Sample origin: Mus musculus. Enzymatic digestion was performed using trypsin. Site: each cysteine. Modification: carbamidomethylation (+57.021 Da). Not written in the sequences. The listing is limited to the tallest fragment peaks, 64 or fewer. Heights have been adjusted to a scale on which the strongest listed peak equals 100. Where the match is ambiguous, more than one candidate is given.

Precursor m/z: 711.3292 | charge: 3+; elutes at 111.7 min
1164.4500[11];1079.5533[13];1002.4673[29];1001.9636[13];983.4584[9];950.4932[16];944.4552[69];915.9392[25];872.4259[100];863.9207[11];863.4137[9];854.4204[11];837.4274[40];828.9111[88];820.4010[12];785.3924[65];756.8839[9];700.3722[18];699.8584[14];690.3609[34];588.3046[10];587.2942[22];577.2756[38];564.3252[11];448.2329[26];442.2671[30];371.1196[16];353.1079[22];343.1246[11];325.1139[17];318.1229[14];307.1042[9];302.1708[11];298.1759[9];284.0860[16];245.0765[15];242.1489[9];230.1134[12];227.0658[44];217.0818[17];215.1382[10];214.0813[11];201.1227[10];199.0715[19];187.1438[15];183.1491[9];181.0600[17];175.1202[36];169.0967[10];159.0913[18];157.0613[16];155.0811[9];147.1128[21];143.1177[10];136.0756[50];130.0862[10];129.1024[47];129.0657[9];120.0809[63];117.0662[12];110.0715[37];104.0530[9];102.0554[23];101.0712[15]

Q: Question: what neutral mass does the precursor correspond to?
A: 2130.966 Da, the result of (m/z minus 1.00728) times 3.

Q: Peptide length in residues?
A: It contains 18 residues.

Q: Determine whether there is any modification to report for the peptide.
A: Modifications to report: none.

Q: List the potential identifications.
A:
  EDGSSSGNYRELFLEICR [confident]

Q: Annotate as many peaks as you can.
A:
ion	m/z
a1	102.0554
imm(F)	120.0809
imm(Y)	136.0756
y1	175.1202
a2	217.0818
b2-H2O	227.0658
b2	245.0765
b3-H2O	284.0860
y2-NH3	318.1229
b4-H2O	371.1196
y3	448.2329
y4	577.2756
y5	690.3609
y10++	699.8584
y11++	756.8839
y12++	785.3924
y6-NH3	820.4010
y13++	828.9111
y6	837.4274
y14-H2O++	863.4137
y14-NH3++	863.9207
y14++	872.4259
y15++	915.9392
y16++	944.4552
y17++	1001.9636
y17++ 13C	1002.4673
y8	1079.5533
b11-H2O	1164.4500